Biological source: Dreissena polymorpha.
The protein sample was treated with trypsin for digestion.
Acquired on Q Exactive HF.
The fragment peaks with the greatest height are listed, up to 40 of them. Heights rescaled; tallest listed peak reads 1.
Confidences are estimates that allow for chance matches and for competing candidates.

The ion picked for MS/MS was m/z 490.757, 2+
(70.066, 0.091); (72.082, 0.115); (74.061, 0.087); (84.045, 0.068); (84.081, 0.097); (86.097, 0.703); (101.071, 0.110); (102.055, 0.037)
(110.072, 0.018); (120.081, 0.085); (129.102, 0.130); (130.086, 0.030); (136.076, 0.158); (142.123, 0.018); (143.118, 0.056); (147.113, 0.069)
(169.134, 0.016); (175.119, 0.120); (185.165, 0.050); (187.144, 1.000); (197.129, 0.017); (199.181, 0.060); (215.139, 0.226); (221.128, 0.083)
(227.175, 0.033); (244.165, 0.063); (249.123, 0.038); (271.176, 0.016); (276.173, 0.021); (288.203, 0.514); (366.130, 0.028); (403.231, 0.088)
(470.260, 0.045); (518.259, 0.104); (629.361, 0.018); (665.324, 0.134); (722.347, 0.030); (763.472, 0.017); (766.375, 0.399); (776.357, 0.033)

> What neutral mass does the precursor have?
From (m/z − 1.00728) × 2 we get 979.499 Da.

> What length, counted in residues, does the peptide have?
It has 8 residues.

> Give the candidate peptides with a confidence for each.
{"TLTFDDLR": "very strong, 99%"}

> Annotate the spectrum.
a1 74.06 | Imm-L/I 86.10 | Imm-F 120.08 | y1 175.12 | a2 187.14 | b2-H2O 197.13 | b2 215.14 | internal TF-CO 221.13 | internal TF 249.12 | y2-NH3 271.18 | y2 288.20 | y3 403.23 | y4 518.26 | y5 665.32 | y6 766.38

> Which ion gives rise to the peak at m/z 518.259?
m/z 518.259 is labelled y4, which refers to the last 4 residues (DDLR), charge 1+.

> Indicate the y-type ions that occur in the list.
y1, y2, y3, y4, y5 and y6.